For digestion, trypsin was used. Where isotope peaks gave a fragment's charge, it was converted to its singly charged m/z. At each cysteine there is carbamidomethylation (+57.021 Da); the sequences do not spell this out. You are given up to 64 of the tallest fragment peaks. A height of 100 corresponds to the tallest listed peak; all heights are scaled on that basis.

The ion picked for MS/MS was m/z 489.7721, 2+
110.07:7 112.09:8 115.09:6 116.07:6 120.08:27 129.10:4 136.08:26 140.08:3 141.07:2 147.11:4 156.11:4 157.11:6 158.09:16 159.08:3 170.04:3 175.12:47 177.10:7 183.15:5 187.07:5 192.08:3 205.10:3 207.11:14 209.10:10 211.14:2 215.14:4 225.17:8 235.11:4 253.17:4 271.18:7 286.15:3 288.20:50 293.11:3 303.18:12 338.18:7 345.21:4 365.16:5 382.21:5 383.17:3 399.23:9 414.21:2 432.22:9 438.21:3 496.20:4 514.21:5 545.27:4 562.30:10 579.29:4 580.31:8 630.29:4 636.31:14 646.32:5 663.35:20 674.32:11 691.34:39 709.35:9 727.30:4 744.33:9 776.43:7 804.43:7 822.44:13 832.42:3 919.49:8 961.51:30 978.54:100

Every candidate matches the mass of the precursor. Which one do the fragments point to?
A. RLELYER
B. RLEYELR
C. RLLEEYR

The peptide is RLEYELR (B).

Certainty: 99%
Identified fragments:
mz,ion
175.12,y1
288.20,y2
580.31,y4
709.35,y5
822.44,y6
399.23,b3
562.30,b4
691.34,b5
804.43,b6
157.11,y1-H2O
158.09,y1-NH3
271.18,y2-NH3
253.17,b2-NH3
382.21,b3-NH3
545.27,b4-NH3
674.32,b5-NH3
663.35,a5
776.43,a6
978.54,parent
112.09,imm(R-NH3)
136.08,imm(Y)